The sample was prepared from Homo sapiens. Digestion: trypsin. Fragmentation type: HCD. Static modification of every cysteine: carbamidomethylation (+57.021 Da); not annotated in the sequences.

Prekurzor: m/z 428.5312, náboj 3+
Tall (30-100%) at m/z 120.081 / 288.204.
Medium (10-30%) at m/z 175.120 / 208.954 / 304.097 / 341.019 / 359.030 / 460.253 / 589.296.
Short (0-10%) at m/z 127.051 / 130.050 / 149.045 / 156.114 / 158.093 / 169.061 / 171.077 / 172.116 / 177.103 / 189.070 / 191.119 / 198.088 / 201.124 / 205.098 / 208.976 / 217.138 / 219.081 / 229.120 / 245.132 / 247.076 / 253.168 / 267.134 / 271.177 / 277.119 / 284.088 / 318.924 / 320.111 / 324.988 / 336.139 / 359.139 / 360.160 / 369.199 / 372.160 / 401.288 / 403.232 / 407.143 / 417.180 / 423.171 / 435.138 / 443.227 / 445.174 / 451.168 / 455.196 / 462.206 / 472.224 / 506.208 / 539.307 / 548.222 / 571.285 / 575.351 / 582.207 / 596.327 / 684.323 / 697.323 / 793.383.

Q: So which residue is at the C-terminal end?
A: Arginine, i.e. R.

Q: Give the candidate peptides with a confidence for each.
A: MIDMGFEGDIR, 0.99

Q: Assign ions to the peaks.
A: y2 at 288.204, Imm-F at 120.081, y1 at 175.120, DMG internal at 304.097, y4 at 460.253, y5 at 589.296, y5-H2O at 571.285, a2 at 217.138, b3 at 360.160, y2-NH3 at 271.177, DM internal at 247.076, b5 at 548.222, GF-CO internal at 177.103, MGF internal at 336.139, IDMG internal at 417.180, DM-CO internal at 219.081, DMGF internal at 451.168, y1-NH3 at 158.093, MG internal at 189.070, ID-CO internal at 201.124, b2 at 245.132, FE internal at 277.119, y3 at 403.232, GF internal at 205.098, y7 at 793.383, ID internal at 229.120, y4-NH3 at 443.227

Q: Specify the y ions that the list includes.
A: y1, y2, y3, y4, y5 and y7.

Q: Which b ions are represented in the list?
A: b2, b3 and b5.